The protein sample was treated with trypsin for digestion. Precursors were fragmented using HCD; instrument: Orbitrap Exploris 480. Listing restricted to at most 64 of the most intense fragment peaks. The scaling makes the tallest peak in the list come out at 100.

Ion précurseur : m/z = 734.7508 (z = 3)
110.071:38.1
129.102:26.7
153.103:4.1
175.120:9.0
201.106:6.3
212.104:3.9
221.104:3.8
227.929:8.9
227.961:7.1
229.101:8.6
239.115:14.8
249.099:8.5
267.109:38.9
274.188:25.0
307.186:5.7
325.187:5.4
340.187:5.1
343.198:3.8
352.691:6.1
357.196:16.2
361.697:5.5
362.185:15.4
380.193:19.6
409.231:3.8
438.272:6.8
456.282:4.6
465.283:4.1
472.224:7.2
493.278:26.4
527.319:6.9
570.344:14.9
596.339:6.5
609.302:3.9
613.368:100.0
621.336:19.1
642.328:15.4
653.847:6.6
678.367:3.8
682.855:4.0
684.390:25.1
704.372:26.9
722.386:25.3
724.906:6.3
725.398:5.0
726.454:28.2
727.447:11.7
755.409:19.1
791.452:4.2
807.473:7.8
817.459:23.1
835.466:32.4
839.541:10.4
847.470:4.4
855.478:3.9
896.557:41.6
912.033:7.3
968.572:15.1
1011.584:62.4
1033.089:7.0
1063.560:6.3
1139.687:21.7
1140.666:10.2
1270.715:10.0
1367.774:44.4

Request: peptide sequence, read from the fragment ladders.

The neutral mass calculated from the precursor m/z 734.7508 and charge 3+ is 2201.231 Da.

Reading the y ions from the C-terminus, with water plus a proton (19.018) as the start:
y1 175.120: +156.102 = R
y2 274.188: +99.068 = V
y 613.368: +339.180 = a stretch of undetermined residues
y 726.454: +113.086 = L/I
y 839.541: +113.087 = L/I
y 896.557: +57.016 = G
y 1011.584: +115.027 = D
y 1139.687: +128.103 = K
y 1270.715: +131.028 = M
y 1367.774: +97.059 = P
The whole peptide (MH+) lies 834.46 above the last y ion, matching a stretch of undetermined residues

b ions, from the N-terminus, starting at a proton (1.007):
b2 267.109: +266.102 = tentatively E + H, order unknown
b3 380.193: +113.084 = L/I
b4 493.278: +113.085 = L/I
b5 621.336: +128.058 = Q
b6 722.386: +101.050 = T
b7 835.466: +113.080 = L/I
b9 1063.560: +228.094 = tentatively D + L/I, or E + V, or M + P, or N + N, order unknown

Result: <gap 266.102>LLQTLPMKDGLL<gap 339.180>VR, incomplete where a mass is shown. I and L are not distinguished.

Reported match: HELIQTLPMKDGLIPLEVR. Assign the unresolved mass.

Gap 266.102 -> HE (266.102)
Gap 339.180 -> PLE (339.179)
Total: 2201.224 Da calculated, 2201.231 Da from the precursor.

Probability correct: 0.99
Ions assigned: 175.120 [y1] | 274.188 [y2] | 613.368 [y5] | 307.186 [y5^2] | 726.454 [y6] | 839.541 [y7] | 896.557 [y8] | 1011.584 [y9] | 1139.687 [y10] | 570.344 [y10^2] | 1270.715 [y11] | 1367.774 [y12] | 684.390 [y12^2] | 791.452 [y14^2] | 855.478 [y15^2] | 912.033 [y16^2] | 968.572 [y17^2] | 1033.089 [y18^2] | 267.109 [b2] | 380.193 [b3] | 493.278 [b4] | 621.336 [b5] | 722.386 [b6] | 361.697 [b6^2] | 835.466 [b7] | 1063.560 [b9] | 596.339 [b10^2] | 653.847 [b11^2] | 249.099 [b2-18] | 362.185 [b3-18] | 704.372 [b6-18] | 352.691 [b6-18^2] | 817.459 [b7-18] | 409.231 [b7-18^2] | 239.115 [a2] | 465.283 [a4] | 807.473 [a7] | 201.106 [PM-28 internal] | 229.101 [PM internal] | 325.187 [IQT-18 internal] | 340.187 [PLE internal] | 343.198 [IQT internal] | 357.196 [PMK internal] | 456.282 [LIQT internal] | 472.224 [PMKD internal] | 642.328 [PMKDGL internal] | 110.071 [immonium H]